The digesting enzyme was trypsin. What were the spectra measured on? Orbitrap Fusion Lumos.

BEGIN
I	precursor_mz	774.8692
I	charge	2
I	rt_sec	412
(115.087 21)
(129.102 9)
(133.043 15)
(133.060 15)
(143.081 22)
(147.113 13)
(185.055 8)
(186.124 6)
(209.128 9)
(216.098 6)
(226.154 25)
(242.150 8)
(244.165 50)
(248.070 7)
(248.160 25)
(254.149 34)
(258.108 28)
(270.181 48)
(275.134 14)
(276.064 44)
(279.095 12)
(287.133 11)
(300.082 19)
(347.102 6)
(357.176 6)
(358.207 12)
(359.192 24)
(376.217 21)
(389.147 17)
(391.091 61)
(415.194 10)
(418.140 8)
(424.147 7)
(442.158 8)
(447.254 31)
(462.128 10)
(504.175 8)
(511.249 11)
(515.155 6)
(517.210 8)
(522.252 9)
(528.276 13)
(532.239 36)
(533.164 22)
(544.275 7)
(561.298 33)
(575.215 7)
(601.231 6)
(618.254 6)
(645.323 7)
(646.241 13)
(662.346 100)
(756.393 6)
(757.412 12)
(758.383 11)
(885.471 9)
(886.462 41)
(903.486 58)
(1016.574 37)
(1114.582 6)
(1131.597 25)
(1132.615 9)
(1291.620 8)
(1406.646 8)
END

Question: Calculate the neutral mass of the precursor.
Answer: The m/z less the proton mass (1.00728), all multiplied by 2, is 1547.724 Da.

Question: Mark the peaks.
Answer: y1 +K = 147.113, y2 +T = 248.160, y3 +Q = 376.217, y4 +A = 447.254, y5 +N = 561.298, y6 +T = 662.346, y8 +QI = 903.486, y9 +L = 1016.574, y10 +D = 1131.597, y11 +C[+57.0215] = 1291.620, y12 +D = 1406.646, b2 +AA = 143.081, b3 +D = 258.108, b4 +C[+57.0215] = 418.140, b5 +D = 533.164, b6 +L = 646.241, y1-H2O = 129.102, y3-H2O = 358.207, y3-NH3 = 359.192, y5-NH3 = 544.275, y6-NH3 = 645.323, y7-H2O = 757.412, y8-H2O = 885.471, y8-NH3 = 886.462, y10-NH3 = 1114.582, b5-H2O = 515.155, a2 = 115.087, a6 = 618.254, int. TN = 216.098, int. LQ = 242.150, int. DC[+57.0215]-CO = 248.070, int. DC[+57.0215] = 276.064, int. TNA = 287.133, int. ADC[+57.0215] = 347.102, int. DLQ = 357.176, int. C[+57.0215]DL = 389.147, int. DC[+57.0215]D = 391.091, int. TNAQ = 415.194, int. ADC[+57.0215]D = 462.128, int. DC[+57.0215]DL = 504.175, immonium C(cam) = 133.043

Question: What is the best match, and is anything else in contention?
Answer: AADC[+57.0215]DLQITNAQTK
How sure: 0.99
Next best: -

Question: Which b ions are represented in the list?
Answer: b2, b3, b4, b5 and b6.

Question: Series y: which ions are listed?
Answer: y1, y2, y3, y4, y5, y6, y8, y9, y10, y11 and y12.